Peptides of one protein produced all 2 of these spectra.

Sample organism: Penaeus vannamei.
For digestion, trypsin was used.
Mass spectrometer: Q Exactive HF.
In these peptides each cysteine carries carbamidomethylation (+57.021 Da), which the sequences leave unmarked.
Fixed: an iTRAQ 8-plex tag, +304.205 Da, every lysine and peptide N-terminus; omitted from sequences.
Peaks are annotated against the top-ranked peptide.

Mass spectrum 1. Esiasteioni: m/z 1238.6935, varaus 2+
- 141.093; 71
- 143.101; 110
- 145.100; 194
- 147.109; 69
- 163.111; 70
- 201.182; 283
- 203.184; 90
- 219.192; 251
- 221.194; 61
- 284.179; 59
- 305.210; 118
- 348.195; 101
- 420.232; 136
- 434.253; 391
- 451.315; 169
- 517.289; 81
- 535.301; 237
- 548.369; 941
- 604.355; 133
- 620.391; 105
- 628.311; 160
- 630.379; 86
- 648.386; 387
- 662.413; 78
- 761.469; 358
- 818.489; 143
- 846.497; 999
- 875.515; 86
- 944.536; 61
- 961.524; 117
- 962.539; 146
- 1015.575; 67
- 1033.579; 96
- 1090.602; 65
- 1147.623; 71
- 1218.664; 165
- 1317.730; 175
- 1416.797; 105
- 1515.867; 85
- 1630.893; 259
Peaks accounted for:
| m/z | ion |
|---|---|
| 451.315 | y1 +K |
| 548.369 | y2 +P |
| 662.413 | y3 +N |
| 846.497 | y5 +PS |
| 961.524 | y6 +D |
| 434.253 | b1 +E |
| 535.301 | b2 +T |
| 648.386 | b3 +L |
| 761.469 | b4 +L |
| 818.489 | b5 +G |
| 875.515 | b6 +G |
| 962.539 | b7 +S |
| 1033.579 | b8 +A |
| 1090.602 | b9 +G |
| 1147.623 | b10 +G |
| 1218.664 | b11 +A |
| 1317.730 | b12 +V |
| 1416.797 | b13 +V |
| 1515.867 | b14 +V |
| 1630.893 | b15 +D |
| 517.289 | b2-H2O |
| 630.379 | b3-H2O |
| 944.536 | b7-H2O |
| 1015.575 | b8-H2O |
| 620.391 | a3 |
| 305.210 | tag ion |
Possible sequences:
1) ETLLGGSAGGAVVVDPSNPK 99%

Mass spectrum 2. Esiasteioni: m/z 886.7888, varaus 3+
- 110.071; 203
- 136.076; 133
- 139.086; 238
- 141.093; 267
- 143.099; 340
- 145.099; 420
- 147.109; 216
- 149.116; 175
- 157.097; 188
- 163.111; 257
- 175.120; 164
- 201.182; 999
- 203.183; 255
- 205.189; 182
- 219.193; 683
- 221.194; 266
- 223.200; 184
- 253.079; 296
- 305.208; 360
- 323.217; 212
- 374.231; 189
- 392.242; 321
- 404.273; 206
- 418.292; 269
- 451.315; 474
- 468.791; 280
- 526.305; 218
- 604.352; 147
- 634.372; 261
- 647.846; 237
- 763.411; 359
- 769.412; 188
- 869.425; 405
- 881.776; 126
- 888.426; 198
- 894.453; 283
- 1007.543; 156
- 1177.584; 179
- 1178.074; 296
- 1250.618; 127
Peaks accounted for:
| m/z | ion |
|---|---|
| 451.315 | y1 +K |
| 404.273 | y4²⁺ +SLR |
| 468.791 | y5²⁺ +E |
| 526.305 | y6²⁺ +D |
| 647.846 | y8²⁺ +QD |
| 392.242 | b1 +S |
| 634.372 | b3 +LE |
| 763.411 | b4 +E |
| 894.453 | b5 +M |
| 1007.543 | b6 +I |
Possible sequences:
1) SLEEMINQDQDDESLRK 99%

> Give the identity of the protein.
Rho GDP-dissociation inhibitor 3 (C7M84_014845, A0A3R7NUJ0).

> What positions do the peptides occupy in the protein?
SLEEMINQDQDDESLRK (35-51), ETLLGGSAGGAVVVDPSNPK (54-73).

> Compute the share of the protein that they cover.
37 out of 207 residues (18%).